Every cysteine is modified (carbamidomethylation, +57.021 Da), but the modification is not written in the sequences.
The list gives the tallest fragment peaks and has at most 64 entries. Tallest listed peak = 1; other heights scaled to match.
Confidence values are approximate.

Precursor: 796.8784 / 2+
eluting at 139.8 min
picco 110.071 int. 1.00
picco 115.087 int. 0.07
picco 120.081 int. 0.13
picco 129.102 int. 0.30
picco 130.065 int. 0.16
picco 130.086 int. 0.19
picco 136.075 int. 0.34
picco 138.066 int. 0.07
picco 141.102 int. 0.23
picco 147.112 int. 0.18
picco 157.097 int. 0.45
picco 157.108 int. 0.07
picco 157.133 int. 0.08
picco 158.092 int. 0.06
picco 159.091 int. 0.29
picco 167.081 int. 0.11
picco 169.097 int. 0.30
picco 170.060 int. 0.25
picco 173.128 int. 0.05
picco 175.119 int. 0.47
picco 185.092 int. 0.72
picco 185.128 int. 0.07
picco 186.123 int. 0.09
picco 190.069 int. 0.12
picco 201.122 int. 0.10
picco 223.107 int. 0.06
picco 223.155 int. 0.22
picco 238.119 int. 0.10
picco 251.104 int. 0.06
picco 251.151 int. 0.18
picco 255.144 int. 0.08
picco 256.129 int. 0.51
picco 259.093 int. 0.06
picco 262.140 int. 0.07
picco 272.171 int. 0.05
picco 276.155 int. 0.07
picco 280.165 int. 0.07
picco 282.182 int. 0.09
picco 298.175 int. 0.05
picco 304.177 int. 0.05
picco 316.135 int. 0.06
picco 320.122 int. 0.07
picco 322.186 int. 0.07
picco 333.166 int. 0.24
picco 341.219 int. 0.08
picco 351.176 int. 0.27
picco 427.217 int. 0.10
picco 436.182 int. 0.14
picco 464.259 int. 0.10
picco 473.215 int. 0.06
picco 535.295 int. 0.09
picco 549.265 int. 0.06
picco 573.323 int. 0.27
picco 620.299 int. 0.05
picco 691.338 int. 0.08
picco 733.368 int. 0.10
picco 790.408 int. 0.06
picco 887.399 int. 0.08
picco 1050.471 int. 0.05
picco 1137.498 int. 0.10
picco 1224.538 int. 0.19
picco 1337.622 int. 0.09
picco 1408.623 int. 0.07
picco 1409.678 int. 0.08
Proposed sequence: SPALSSYYSFWER
Assignment confidence: very high
Chemical formula: C75H101N17O22; Theoretical neutral mass: 1591.7307 Da; Precursor error: +7.2 ppm; Bonds covered: 7 of 12; Precursor neutral mass: 1591.742 Da
Matched peaks:
175.119 → y1
887.399 → y6
1050.471 → y7
1137.498 → y8
1224.538 → y9
1337.622 → y10
185.092 → b2
256.129 → b3
157.108 → y1-18
158.092 → y1-17
473.215 → y3-17
167.081 → b2-18
238.119 → b3-18
157.097 → a2
282.182 → internal PAL
120.081 → F immonium
136.075 → Y immonium
159.091 → W immonium

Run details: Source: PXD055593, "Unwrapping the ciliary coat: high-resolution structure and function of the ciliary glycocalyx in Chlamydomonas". The sample derives from Chlamydomonas reinhardtii. The sample: strain: M32; genotype: wild type; material: isolated cilia. The digestion used trypsin. Instrument: Q Exactive HF, HCD.